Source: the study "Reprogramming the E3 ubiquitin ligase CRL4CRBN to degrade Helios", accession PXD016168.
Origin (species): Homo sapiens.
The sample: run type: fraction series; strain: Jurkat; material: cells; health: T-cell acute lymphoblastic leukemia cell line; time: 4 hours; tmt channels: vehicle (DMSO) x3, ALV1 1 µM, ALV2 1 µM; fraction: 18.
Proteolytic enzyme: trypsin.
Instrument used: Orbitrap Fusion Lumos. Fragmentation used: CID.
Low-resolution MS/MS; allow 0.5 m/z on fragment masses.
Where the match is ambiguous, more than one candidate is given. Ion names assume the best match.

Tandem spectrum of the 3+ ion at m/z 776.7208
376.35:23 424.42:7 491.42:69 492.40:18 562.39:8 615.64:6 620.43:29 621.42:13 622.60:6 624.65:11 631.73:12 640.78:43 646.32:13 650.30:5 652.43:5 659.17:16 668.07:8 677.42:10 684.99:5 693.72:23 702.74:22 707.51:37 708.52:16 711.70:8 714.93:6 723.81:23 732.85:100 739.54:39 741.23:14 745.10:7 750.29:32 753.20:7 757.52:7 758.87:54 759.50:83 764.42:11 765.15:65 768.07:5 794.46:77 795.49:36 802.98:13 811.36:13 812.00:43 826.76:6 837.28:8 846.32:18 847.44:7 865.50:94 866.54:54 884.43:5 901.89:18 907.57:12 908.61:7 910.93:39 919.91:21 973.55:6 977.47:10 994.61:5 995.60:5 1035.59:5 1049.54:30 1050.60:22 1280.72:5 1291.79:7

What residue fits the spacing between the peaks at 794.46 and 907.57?
Taking the difference yields 113.11, in agreement with leucine or isoleucine (L/I), residue mass 113.08.

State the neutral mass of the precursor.
The neutral mass is 2327.141 Da, from (m/z − 1.00728) × 3.

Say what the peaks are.
y1 = 376.35 | y2 = 491.42 | y3 = 620.43 | y4 = 707.51 | y5 = 794.46 | y6 = 907.57 | y7 = 994.61 | y10(2+) = 640.78 | y12(2+) = 732.85 | y14(2+) = 826.76 | b4 = 562.39 | b5 = 677.42 | b6 = 764.42 | b7 = 865.50 | b9 = 1049.54 | b11(2+) = 624.65 | b12(2+) = 668.07 | b14(2+) = 768.07 | b15(2+) = 811.36 | b12-H2O(2+) = 659.17 | b14-H2O(2+) = 758.87 | y16(2+) or b17(2+) = 919.91 | y2+i = 492.40 | y3+i = 621.42 | y4+i = 708.52 | y5+i = 795.49 | b7+i = 866.54 | y6+i = 908.61 | b9+i = 1050.60

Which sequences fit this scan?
{"[TMT6plex]-SSSADSTPSPTSSLSSEDK[TMT6plex]": 0.99}

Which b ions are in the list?
b4, b5, b6, b7, b9, b11, b12, b14 and b15.

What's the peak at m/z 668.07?
Ion: b12(2+). m/z: 668.07. Corresponds to the first 12 residues (SSSADSTPSPTS), charge 2+.

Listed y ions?
y1, y2, y3, y4, y5, y6, y7, y10, y12 and y14.

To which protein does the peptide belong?
Protein Daple (CCDC88C, Q9P219), residues 231 to 249.